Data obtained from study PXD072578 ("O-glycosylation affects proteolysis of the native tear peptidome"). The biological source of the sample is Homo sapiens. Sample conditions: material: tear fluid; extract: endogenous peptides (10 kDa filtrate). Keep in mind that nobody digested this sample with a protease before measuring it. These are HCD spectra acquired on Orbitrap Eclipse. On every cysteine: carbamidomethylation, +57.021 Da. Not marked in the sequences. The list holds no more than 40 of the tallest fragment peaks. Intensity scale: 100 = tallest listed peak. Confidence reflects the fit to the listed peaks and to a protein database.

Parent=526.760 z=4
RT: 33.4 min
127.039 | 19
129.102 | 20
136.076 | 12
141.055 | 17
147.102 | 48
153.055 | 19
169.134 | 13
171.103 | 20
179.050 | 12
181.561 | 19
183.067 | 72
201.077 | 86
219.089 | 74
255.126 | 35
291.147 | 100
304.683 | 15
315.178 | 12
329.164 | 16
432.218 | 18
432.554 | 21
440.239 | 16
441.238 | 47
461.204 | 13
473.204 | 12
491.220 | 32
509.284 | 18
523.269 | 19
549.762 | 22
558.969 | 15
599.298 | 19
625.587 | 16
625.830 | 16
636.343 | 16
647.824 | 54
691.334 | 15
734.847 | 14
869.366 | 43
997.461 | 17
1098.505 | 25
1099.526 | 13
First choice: VTHQGLSSPVTKSFNRGEC
Certainty: very strong, 99%
Calculated mass: 2103.0167 Da
Bonds covered: 9 of 18
Precursor neutral mass: 2103.011 Da
Residues the ladder does not order: V1-G5, S13-E18
Explained peaks: 647.82 = y11^2+, 869.37 = y7, 1098.51 = y9, 549.76 = y9^2+, 432.55 = y11^3+ isotope, 599.30 = y10^2+, 523.27 = b5, 432.22 = y11^3+, 997.46 = y8, 636.34 = b6, 691.33 = y12^2+, 734.85 = y13^2+, 179.05 = y1